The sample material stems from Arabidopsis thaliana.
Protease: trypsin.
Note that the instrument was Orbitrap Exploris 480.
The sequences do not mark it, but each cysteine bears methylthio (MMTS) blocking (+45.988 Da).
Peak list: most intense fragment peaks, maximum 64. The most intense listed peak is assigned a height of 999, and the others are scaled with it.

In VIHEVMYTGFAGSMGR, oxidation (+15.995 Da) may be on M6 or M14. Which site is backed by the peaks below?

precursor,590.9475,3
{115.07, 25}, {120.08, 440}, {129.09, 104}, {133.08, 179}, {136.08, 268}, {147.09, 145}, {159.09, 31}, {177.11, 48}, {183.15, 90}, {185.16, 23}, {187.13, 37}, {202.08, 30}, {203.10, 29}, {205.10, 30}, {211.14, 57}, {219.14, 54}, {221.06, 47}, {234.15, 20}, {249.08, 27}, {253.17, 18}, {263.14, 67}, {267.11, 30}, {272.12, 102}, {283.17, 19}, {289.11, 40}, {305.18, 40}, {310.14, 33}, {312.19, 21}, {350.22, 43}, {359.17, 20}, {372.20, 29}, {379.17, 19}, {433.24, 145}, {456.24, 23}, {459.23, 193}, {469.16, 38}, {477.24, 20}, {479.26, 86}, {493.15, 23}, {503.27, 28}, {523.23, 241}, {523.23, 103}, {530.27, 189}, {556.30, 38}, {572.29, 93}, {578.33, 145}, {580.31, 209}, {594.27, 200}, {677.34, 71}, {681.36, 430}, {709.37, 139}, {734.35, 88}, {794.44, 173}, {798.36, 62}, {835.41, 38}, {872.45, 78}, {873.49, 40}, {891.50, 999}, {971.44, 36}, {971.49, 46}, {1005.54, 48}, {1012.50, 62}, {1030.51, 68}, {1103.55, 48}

M14, not M6, is consistent with y5 at 523.23, y6 at 594.27 and b6 at 709.37. Position of the modification: M14. Written out: VIHEVMYTGFAGSM(ox)GR.

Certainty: 99%
Assigned peaks:
mz,ion
120.08,imm. F
136.08,imm. Y
185.16,a2
350.22,b3
379.17,y3
459.23,y5-64
479.26,b4
523.23,y5
530.27,y6-64
578.33,b5
594.27,y6
677.34,y7-64
709.37,b6
734.35,y8-64
798.36,y8
835.41,y9-64
1012.50,b9-18
1030.51,b9